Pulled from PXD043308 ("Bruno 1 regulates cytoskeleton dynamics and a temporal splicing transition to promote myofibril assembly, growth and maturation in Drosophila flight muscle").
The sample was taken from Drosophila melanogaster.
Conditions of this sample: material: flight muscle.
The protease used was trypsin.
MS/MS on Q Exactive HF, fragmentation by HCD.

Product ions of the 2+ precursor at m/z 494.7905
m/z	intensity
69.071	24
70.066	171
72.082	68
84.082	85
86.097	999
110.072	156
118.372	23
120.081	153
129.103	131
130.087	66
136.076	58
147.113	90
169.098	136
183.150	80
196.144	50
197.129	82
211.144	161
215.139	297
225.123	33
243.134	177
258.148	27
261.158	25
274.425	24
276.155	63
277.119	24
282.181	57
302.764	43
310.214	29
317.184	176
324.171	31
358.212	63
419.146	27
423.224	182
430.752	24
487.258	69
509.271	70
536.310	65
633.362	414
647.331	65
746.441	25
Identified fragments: [(147.113, "y1"), (276.155, "y2"), (423.224, "y3"), (536.310, "y4"), (633.362, "y5"), (317.184, "y5²⁺"), (746.441, "y6"), (243.134, "b2"), (129.103, "y1-H2O"), (130.087, "y1-NH3"), (258.148, "y2-H2O"), (225.123, "b2-H2O"), (215.139, "a2"), (183.150, "int(IP-CO)"), (211.144, "int(IP)"), (261.158, "int(LF)"), (277.119, "int(FE)"), (358.212, "int(PLF)"), (487.258, "int(PLFE)"), (70.066, "imm P"), (84.082, "imm K-NH3"), (86.097, "imm L/I"), (120.081, "imm F")]
Peptide call: ELIPLFEK
Match confidence: firm
Modifications: none | Elemental formula: C48H77N9O13 | Error: +2.4 ppm | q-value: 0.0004 | Protein match: Phosphatase Herzog (hzg, M9PFN0) | Stretches of unproven order: E1-L2